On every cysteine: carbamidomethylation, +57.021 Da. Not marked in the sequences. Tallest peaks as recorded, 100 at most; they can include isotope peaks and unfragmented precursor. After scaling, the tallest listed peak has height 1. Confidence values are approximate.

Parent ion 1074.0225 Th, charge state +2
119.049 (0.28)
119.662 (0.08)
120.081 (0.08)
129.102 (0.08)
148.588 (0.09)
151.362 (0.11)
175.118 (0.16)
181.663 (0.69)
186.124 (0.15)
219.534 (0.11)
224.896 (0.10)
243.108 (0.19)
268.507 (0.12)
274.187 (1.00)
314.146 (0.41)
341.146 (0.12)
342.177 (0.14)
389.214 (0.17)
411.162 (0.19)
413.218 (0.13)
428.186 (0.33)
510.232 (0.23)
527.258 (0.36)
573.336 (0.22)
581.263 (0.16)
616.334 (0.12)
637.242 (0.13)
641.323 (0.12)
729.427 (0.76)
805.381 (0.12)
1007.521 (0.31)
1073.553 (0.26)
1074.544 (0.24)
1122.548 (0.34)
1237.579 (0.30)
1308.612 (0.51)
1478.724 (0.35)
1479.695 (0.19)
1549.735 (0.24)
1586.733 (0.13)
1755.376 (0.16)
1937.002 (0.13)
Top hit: NAQNVAAGLADDYDGVLADVR 99%
Mods: none
Protein match: Cytidylate kinase (cmk, P9WPA9)
Observed mass: 2146.030 Da
Matched peaks:
- y1 +R, 175.118
- y2 +V, 274.187
- y3 +D, 389.214
- y5 +LA, 573.336
- y7 +GV, 729.427
- y9 +YD, 1007.521
- y10 +D, 1122.548
- y11 +D, 1237.579
- y12 +A, 1308.612
- y14 +GL, 1478.724
- y15 +A, 1549.735
- b3 +NAQ, 314.146
- b4 +N, 428.186
- b5 +V, 527.258
- b4-NH3, 411.162
- b5-NH3, 510.232
- b6-NH3, 581.263
- int(QN), 243.108
- int(QNV), 342.177
- int(AQNV), 413.218

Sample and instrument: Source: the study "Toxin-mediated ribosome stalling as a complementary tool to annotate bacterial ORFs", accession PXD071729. The sample comes from Mycobacterium tuberculosis H37Rv. The digest was prepared with trypsin. The mass spectrometer used for acquisition was Orbitrap Eclipse.